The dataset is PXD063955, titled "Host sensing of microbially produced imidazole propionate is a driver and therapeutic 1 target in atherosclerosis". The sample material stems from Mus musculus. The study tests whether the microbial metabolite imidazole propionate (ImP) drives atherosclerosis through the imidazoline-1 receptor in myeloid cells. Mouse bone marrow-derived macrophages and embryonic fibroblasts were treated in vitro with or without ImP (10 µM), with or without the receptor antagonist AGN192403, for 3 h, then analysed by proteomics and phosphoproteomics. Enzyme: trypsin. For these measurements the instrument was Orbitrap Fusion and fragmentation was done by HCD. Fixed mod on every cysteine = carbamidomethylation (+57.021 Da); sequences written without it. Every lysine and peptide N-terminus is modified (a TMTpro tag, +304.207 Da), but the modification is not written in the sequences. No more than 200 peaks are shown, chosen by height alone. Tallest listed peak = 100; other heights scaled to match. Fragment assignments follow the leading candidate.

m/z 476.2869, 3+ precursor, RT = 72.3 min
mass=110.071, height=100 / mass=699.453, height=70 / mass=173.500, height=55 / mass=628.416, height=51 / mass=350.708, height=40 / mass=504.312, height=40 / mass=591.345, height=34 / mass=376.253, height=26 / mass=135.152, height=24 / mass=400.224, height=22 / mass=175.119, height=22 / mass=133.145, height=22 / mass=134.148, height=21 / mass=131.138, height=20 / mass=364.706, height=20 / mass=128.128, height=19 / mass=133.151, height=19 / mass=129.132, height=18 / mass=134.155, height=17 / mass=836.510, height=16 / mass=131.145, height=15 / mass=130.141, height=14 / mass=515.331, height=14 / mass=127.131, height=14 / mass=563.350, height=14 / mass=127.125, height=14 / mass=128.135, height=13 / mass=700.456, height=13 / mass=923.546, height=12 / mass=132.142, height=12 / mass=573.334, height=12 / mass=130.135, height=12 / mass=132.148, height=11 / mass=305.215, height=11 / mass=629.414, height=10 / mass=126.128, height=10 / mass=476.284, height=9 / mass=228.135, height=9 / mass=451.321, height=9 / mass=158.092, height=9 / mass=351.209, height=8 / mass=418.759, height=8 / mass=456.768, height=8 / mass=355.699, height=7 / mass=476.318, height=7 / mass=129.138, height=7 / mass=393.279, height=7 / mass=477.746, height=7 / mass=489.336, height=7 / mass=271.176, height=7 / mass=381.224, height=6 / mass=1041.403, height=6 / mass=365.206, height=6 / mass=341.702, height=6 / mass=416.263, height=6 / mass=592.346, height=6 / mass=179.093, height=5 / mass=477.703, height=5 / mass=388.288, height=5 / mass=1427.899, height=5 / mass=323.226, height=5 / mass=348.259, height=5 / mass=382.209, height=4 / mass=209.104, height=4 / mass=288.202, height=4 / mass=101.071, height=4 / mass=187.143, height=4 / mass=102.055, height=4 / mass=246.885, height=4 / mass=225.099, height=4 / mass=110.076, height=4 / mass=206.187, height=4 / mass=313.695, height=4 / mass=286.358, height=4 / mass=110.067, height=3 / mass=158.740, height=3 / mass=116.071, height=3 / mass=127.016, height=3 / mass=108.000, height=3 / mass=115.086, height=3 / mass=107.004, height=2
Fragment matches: y(1) +R (175.119), y(2) +L (288.202), y(3) +Q (416.263), y(4) +V (515.331), y(5) +L (628.416), y(6) +A (699.453), y(7) +H (836.510), y(7)++ (418.759), y(8) +S (923.546), y(9)+++ +Q (351.209), b(1) +A (376.253), b(2) +Q (504.312), b(3) +S (591.345), b(4)++ +H (364.706), b(5)++ +A (400.224), b(6)++ +L (456.768), y(1)-NH3 (158.092), y(2)-NH3 (271.176), b(3)-H2O (573.334), b(4)-H2O++ (355.699), a(1) (348.259), a(3) (563.350), internal-HA (209.104), internal-SH (225.099), internal-VQ (228.135), imm Q (101.071), imm H (110.071), tag ion (305.215), tag reporter (126.128), tag reporter (127.125), tag reporter (127.131), tag reporter (128.128), tag reporter (128.135), tag reporter (129.132), tag reporter (129.138), tag reporter (130.135), tag reporter (130.141), tag reporter (131.138), tag reporter (131.145), tag reporter (132.142), tag reporter (132.148), tag reporter (133.145), tag reporter (133.151), tag reporter (134.148), tag reporter (134.155), tag reporter (135.152), b(4)++ iso1 (365.206), b(3) iso1 (592.346), y(5) iso1 (629.414), y(6) iso1 (700.456)
Assignment: AQSHALVQLR (high, 99%)
Modified residues: only the fixed ones | Theoretical neutral mass: 1425.8377 Da | Error: +0.8 ppm | Share of listed intensity explained: 78% | Backbone bonds with an ion: 9 of 9 | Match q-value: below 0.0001 | Protein match: G-patch domain and KOW motifs-containing protein (Gpkow, Q56A08) | Organism: Mus musculus | Measured neutral mass: 1425.839 Da